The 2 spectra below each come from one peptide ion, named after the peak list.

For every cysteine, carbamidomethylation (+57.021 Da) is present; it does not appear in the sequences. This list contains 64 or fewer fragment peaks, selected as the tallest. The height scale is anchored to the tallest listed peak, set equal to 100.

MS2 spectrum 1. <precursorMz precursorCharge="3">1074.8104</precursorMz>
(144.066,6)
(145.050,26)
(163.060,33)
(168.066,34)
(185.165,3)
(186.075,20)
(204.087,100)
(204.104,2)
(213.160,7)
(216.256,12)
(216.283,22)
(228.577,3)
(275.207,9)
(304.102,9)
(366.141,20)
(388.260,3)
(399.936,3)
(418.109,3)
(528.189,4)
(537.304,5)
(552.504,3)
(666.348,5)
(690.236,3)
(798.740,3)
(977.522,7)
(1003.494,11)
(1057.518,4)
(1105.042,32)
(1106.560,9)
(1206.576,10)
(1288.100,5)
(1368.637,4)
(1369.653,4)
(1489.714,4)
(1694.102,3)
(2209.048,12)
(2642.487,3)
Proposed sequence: VIIN[+1216.4229]DTEDEPTLEFDKK (prob. 0.90)
Fragment annotation: HexNAc fragment oxonium (144.066); HexNAc-2H2O oxonium (168.066); a2 (185.165); HexNAc-H2O oxonium (186.075); HexNAc oxonium (204.087); b2 (213.160); y2 (275.207); HexHexNAc oxonium (366.141); Hex2HexNAc oxonium (528.189); y4 (537.304); y5 (666.348); y8 (977.522); Y0^2+ (1003.494); Y1^2+ (1105.042); y9 (1106.560); Y2^2+ (1206.576); Y4^2+ (1368.637); Y1 (2209.048)

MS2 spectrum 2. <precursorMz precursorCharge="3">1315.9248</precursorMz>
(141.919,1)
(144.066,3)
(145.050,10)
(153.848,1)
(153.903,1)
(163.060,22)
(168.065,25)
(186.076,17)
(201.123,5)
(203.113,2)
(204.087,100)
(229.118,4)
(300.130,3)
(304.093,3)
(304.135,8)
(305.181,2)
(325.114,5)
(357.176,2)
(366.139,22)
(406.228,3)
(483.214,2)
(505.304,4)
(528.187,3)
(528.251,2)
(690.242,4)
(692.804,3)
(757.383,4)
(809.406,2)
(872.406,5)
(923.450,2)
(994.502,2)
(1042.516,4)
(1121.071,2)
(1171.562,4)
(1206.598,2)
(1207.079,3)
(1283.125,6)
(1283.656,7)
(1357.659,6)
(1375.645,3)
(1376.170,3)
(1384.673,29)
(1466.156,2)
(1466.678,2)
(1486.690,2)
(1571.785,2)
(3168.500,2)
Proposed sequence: DLQGNPIAN[+1378.4757]ATLSVEGIDHDVTSAK as its M+2 isotope (prob. 0.90)
Fragment annotation: HexNAc fragment oxonium (144.066); HexNAc-2H2O oxonium (168.065); HexNAc-H2O oxonium (186.076); a2 (201.123); HexNAc oxonium (204.087); b2 (229.118); internal QGN (300.130); y3 (305.181); b3 (357.176); HexHexNAc oxonium (366.139); y4 (406.228); y5 (505.304); Hex2HexNAc oxonium (528.187); b5 (528.251); y7 (757.383); b8 (809.406); y8 (872.406); b9 (923.450); b10 (994.502); y10 (1042.516); y11 (1171.562); Y0^2+ (1283.125); y13 (1357.659); Y1^2+ (1384.673); y15 (1571.785)

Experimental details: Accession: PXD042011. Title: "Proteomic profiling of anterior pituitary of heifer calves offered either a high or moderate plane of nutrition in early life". Species: Bos taurus. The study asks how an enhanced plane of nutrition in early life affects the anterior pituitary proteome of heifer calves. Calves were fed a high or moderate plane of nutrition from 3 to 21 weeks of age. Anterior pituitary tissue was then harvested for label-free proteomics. Sample conditions: material: anterior pituitary; treatment: high plane of nutrition; time: 21 weeks of age. Digestion enzyme: trypsin. Mass spectrometer: Q Exactive HF. Fragmentation method: HCD.